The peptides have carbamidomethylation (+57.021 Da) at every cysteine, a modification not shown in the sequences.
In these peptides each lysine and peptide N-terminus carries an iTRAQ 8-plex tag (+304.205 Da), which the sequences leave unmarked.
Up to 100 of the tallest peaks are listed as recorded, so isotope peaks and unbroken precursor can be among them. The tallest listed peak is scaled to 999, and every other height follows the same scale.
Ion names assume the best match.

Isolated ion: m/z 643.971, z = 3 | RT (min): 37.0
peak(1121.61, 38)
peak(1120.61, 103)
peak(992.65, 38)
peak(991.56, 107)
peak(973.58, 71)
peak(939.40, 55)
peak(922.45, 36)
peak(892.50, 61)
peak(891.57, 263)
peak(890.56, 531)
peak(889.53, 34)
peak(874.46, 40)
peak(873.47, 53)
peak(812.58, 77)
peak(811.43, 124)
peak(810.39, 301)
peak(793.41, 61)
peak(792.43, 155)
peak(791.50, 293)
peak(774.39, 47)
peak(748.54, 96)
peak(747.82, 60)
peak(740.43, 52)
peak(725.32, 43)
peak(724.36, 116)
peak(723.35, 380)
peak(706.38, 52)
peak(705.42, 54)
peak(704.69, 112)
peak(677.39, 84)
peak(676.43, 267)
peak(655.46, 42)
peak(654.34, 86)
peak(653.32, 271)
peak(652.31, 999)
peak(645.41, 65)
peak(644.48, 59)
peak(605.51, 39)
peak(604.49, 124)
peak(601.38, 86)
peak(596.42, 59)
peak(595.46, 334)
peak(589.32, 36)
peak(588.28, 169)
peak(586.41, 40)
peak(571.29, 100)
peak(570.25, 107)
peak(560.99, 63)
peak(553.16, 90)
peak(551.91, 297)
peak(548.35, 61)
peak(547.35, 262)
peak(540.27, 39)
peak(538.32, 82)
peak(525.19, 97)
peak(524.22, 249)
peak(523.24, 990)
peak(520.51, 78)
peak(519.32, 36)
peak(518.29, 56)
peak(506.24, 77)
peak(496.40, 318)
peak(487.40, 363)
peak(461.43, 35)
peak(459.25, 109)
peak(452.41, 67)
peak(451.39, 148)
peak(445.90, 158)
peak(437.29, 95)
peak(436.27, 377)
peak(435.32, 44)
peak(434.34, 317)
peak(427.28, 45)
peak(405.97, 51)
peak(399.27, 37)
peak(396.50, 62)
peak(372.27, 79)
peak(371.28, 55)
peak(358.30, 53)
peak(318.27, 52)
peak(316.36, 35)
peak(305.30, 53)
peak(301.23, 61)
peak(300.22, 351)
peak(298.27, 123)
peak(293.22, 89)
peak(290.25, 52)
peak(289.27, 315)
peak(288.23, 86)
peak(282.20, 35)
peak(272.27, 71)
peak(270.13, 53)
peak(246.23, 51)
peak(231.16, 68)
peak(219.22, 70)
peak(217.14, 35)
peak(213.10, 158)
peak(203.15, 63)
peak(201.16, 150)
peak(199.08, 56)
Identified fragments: y2 at 289.27, b1 at 434.34, b1 isotope at 435.32, y3 at 436.27, y3 isotope at 437.29, b5++ at 445.90, b6++ at 496.40, y4-NH3 at 506.24, y4 at 523.24, y4 isotope at 524.22, b2 at 547.35, b2 isotope at 548.35, b7-H2O++ at 551.91, y10++ at 570.25, b8-H2O++ at 595.46, b8++ at 604.49, y5 at 652.31, y5 isotope at 653.32, b3 at 676.43, b3 isotope at 677.39, b10++ at 704.69, y6 at 723.35, y6 isotope at 724.36, b4 at 791.50, b4 isotope at 792.43, y7 at 810.39, y7 isotope at 811.43, b5 at 890.56, b5 isotope at 891.57, y8 at 939.40, b6-H2O at 973.58, b6 at 991.56, b6 isotope at 992.65, b7 at 1120.61, b7 isotope at 1121.61
Leading candidate: ELEDVTESAESM[+15.9949]NR, 0.99
Modified residues: oxidation on M12
Matched intensity: 63%
Bond coverage: 12 of 13
Source protein: Myosin heavy chain 14 (Myh14, A0A8I6A9A3)
Stretches of unproven order: N13-R14

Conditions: The sample was obtained from Rattus rattus. Experimental condition: material: INS-1E insulinoma cells; strain: INS-1E. Proteins were digested with trypsin. Mass spectrometer: LTQ Orbitrap Velos. Fragmentation method: CID. MS2 resolution: low (0.5 m/z tolerance).